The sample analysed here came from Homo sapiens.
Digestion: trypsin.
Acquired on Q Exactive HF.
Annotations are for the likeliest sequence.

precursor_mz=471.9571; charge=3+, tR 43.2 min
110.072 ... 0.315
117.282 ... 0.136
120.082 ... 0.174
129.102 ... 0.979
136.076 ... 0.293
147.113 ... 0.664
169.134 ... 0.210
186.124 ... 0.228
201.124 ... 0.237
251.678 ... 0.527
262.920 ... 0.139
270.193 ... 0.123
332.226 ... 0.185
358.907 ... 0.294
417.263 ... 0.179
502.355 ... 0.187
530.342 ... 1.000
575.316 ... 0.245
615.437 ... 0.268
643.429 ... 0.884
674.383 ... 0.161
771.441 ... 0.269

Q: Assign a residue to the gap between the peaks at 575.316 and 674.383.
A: With a residue mass of 99.068, valine (V) matches the gap of 99.067.

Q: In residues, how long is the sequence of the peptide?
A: 12 residues.

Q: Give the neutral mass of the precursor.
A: It is 1412.849 Da, since (m/z − 1.00728) × 3 gives that value.

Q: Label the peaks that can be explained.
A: 120.082 (Imm-F), 129.102 (y1-H2O), 147.113 (y1), 186.124 (GK internal), 270.193 (b2), 332.226 (y3), 417.263 (b3), 530.342 (b4), 575.316 (y5), 615.437 (a5), 643.429 (b5), 674.383 (y6), 771.441 (y7)

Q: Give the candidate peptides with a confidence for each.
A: LRFILPVNEGKK
How sure: almost certain, 99%

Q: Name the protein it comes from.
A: Ribosome maturation protein SBDS (SBDS, Q9Y3A5), residues 174 to 185.

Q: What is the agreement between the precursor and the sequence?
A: Calculated m/z: 471.9574; error: -0.6 ppm.

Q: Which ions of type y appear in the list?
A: y1, y3, y5, y6 and y7.

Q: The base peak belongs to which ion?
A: m/z 530.342 represents b4, namely the first 4 residues (LRFI), charge 1+.